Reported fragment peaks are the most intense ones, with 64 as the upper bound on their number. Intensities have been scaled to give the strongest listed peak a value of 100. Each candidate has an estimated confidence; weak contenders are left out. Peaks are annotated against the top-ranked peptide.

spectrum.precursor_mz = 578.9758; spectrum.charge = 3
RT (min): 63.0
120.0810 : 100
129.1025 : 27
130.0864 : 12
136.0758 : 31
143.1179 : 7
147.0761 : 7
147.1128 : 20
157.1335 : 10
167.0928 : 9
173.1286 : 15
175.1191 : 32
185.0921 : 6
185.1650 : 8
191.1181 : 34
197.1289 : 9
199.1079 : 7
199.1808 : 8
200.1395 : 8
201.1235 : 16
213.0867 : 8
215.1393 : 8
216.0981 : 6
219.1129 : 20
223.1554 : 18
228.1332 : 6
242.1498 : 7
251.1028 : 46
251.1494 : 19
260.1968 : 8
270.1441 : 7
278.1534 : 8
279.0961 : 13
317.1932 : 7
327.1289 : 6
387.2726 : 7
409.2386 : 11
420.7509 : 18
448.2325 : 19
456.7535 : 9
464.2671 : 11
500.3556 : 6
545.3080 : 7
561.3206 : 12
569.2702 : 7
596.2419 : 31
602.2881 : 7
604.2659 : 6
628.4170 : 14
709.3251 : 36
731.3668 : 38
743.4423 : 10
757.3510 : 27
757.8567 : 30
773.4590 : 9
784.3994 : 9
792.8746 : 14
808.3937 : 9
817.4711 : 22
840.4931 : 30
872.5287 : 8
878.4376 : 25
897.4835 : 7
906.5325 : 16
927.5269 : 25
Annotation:
175.12	y1
387.27	y3
500.36	y4
628.42	y5
743.44	y6
840.49	y7
420.75	y7²⁺
927.53	y8
464.27	y8²⁺
596.24	b5
709.33	b6
808.39	b7
167.09	a1
Assignment: H(+57.02)SNAELVSPDQIVLR
Confidence in the match: low, 40%
Could also be: HSNAE(+57.02)LVSPDQIVLR, very low, 15%; (+57.02)-HSNAELVSPDQIVLR, very low, 15%
The peaks do not settle the modification site.

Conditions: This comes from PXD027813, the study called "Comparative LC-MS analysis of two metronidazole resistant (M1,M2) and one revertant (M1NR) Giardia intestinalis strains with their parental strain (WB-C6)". This sample is of Giardia lamblia ATCC 50803 origin. Proteins were proteolysed with trypsin. Acquisition details: instrument Q Exactive Plus, fragmentation HCD.